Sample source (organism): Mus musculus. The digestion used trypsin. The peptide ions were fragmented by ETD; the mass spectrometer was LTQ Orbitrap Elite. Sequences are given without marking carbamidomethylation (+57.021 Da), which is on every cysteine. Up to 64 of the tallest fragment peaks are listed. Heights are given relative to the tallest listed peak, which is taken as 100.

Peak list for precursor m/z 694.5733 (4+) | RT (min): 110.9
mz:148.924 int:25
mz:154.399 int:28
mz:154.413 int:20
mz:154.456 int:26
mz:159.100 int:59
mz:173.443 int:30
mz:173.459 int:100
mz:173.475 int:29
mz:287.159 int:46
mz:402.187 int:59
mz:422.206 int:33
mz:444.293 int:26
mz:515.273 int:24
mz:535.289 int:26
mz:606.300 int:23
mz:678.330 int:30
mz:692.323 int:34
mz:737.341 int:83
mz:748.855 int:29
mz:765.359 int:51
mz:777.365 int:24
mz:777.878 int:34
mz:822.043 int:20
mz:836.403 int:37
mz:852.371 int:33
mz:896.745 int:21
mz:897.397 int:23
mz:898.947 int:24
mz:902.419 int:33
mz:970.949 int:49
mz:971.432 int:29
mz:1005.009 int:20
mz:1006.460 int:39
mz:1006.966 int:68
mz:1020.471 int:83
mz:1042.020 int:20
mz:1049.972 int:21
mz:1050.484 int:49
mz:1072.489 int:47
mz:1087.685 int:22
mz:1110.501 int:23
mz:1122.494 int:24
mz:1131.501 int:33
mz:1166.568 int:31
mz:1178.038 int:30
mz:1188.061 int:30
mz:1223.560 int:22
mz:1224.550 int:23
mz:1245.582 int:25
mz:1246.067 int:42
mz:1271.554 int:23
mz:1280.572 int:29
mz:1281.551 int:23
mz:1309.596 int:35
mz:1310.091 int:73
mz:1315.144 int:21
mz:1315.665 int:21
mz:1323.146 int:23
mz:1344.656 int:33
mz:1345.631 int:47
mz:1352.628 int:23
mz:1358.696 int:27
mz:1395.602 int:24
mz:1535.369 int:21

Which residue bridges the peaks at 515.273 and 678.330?
The gap equals 163.057 and corresponds to tyrosine (Y), which has a residue mass of 163.063.

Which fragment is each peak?
159.100  z1
287.159  z2
402.187  z3
515.273  z4
678.330  z5
765.359  z6
836.403  z7
1110.501  z9
692.323  z11 2+
748.855  z12 2+
777.365  z13 2+
1020.471  z17 2+
1178.038  z20 2+
896.745  z23 3+
422.206  c4
535.289  c5
737.341  c7
852.371  c8
1223.560  c11
1280.572  c12
902.419  c16 2+
970.949  c17 2+
1006.460  c18 2+
1049.972  c19 2+
1131.501  c20 2+
1188.061  c21 2+
1245.582  c22 2+
1309.596  c23 2+
1271.554  z10+H
1006.966  c18 2+ isotope
1310.091  c23 2+ isotope

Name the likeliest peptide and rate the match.
AFEGLDSDEELGLLCHHASYLDQR (confidence 99%)